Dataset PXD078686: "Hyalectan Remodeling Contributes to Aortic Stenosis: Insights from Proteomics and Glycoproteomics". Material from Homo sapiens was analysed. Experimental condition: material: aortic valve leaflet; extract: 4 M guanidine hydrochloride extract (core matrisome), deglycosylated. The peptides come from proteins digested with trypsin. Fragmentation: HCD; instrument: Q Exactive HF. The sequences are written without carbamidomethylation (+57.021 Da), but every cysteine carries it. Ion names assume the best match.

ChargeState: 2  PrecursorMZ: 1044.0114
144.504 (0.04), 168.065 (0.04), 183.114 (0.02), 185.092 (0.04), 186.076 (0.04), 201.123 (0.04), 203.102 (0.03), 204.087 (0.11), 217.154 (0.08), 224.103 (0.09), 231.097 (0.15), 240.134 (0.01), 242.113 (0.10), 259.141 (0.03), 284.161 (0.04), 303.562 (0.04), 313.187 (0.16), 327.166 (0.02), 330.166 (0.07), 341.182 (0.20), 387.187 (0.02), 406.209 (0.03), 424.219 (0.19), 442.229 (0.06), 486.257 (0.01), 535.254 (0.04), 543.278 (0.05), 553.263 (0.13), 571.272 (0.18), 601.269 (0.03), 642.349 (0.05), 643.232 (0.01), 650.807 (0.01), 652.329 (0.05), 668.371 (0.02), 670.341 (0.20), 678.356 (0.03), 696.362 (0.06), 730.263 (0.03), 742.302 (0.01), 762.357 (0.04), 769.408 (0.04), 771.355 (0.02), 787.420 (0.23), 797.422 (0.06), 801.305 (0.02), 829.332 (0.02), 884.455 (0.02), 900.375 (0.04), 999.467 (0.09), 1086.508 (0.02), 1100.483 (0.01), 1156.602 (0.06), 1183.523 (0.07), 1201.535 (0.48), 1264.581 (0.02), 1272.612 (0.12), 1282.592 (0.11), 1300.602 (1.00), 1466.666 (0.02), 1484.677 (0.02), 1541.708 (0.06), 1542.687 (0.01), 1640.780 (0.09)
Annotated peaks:
y2 +VV: 217.154
y8: 787.420
b2 +VT: 201.123
b7: 696.362
b8 +T: 797.422
b9 +S: 884.455
b10 +D: 999.467
b11 +S: 1086.508
b12 +D: 1201.535
b12^2: 601.269
b13 +V: 1300.602
b13^2: 650.807
b15 +PS: 1484.677
b16 +G: 1541.708
b16^2: 771.355
b17 +V: 1640.780
y8-H2O: 769.408
y13-H2O: 1272.612
b2-H2O: 183.114
b3-H2O: 284.161
b7-H2O: 678.356
b12-H2O: 1183.523
b13-H2O: 1282.592
b15-H2O: 1466.666
b16-H2O^2: 762.357
a7: 668.371
internal PS: 185.092
internal TT: 203.102
internal PSG-H2O: 224.103
internal TE: 231.097
internal PSG: 242.113
internal VTE: 330.166
internal VPSG: 341.182
internal GVTE: 387.187
internal PSGVT: 442.229
internal PSGVTE: 571.272
Candidate peptides: {"VTTVASHTSDSDVPSGVTEVV": "99%"}
Molecular formula: C87H143N23O36
Mass error: +0.8 ppm
Backbone bonds with an ion: 12 of 20
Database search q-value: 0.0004
Species: Homo sapiens
Observed mass: 2086.008 Da
Cleavage: one end was not made by the enzyme
Order taken from the database: V1-T2, T3-H7, P14-S15, T18-E19